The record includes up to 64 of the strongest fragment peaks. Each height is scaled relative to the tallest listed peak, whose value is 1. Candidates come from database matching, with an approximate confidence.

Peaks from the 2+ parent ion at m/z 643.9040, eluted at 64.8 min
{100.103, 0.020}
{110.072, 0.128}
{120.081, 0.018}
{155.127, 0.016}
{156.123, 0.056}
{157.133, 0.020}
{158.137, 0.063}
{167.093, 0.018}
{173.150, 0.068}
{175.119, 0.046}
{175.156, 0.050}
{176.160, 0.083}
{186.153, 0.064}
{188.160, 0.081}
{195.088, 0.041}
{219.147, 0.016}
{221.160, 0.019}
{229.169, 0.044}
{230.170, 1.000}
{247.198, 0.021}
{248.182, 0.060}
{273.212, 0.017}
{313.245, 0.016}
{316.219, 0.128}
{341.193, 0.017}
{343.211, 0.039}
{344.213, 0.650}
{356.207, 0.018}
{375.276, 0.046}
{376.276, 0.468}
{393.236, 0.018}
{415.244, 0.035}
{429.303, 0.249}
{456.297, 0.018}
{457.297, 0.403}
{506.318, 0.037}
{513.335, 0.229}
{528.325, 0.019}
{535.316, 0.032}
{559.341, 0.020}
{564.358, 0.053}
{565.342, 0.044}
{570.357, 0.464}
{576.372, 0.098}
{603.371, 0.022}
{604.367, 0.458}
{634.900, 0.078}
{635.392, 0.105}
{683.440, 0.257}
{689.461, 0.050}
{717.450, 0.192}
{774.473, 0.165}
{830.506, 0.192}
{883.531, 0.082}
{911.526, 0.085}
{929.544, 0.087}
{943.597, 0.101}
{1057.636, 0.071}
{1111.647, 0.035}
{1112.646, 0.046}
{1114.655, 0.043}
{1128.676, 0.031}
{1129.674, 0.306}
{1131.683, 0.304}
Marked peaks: y1 +K[+229.1629] at 376.276, y2 +H at 513.335, y3 +G at 570.357, y4 +L at 683.440, y5 +F at 830.506, y6 +L at 943.597, b1 +[+229.1629]-N at 344.213, b2 +L at 457.297, b3 +F at 604.367, b4 +L at 717.450, b5 +G at 774.473, b6 +H at 911.526, a1 at 316.219, a2 at 429.303, a3 at 576.372, a6 at 883.531, parent-H2O²⁺ at 634.900, parent-NH3²⁺ at 635.392, int(GH-CO) at 167.093, int(GH) at 195.088, Imm-H at 110.072, Imm-F at 120.081, whole tag at 230.170
Suggested sequence: [+229.1629]-NLFLGHK[+229.1629] [very strong]
PTMs: a TMT 6/10/11-plex tag on the N-terminus and a TMT 6/10/11-plex tag on K7; Formula: C55[13C]8H101N13[15N]2O13; Mass error: +1.7 ppm; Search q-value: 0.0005; Neutral mass: 1285.793 Da; Residues the ladder does not order: none

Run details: Biological source: Felis catus. The study looks for serum protein biomarkers of feline primary cardiomyopathy with congestive heart failure. Serum from cats with cardiomyopathy and congestive heart failure, cats with asymptomatic cardiomyopathy and healthy cats was compared by TMT-based quantitative proteomics. Each run is a TMT sixplex pool of five samples plus a pooled internal standard. Cleavage enzyme: trypsin. MS/MS acquired on Q Exactive.